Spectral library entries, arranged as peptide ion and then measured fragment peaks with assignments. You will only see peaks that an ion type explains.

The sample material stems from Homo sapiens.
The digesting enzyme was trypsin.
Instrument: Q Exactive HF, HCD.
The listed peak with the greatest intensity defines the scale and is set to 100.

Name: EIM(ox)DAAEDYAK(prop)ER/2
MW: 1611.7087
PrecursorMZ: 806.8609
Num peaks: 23
175.120 23 y1
215.139 28 a2
243.134 8 b2
263.070 36 int. M(ox)D
304.162 15 y2
334.108 23 int. M(ox)DA
372.159 36 b3-H2O
390.169 5 b3
405.144 5 int. M(ox)DAA
471.259 5 y3-NH3
487.186 65 b4-H2O
488.288 12 y3
558.226 26 b5-H2O
559.319 23 y4
576.236 8 b5
722.385 45 y5
837.412 52 y6
948.449 7 y7-H2O
966.456 76 y7
1037.495 100 y8
1108.527 33 y9
1223.547 42 y10
1306.601 13 y11-CH4SO
Confidence: fairly high, 90%

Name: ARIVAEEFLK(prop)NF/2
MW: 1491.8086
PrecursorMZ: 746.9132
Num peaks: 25
120.081 62 imm. F
166.087 12 y1
262.120 7 y2-H2O
263.103 38 y2-NH3
280.130 36 y2
282.146 10 int. VAE-H2O
298.214 17 int. LK(prop)
299.172 48 int. K(prop)N
300.154 28 int. VAE
412.256 7 int. LK(prop)N
413.244 9 int. IVAE
440.301 17 b4
445.281 8 int. FLK(prop)
447.227 18 y3-NH3
464.251 24 y3
511.338 12 b5
640.378 25 b6
741.427 8 a7
769.423 49 b7
888.495 17 a8
916.491 66 b8
1001.578 55 a9
1029.578 100 b9
1185.700 30 a10
1213.699 71 b10
Confidence: fairly high, 90%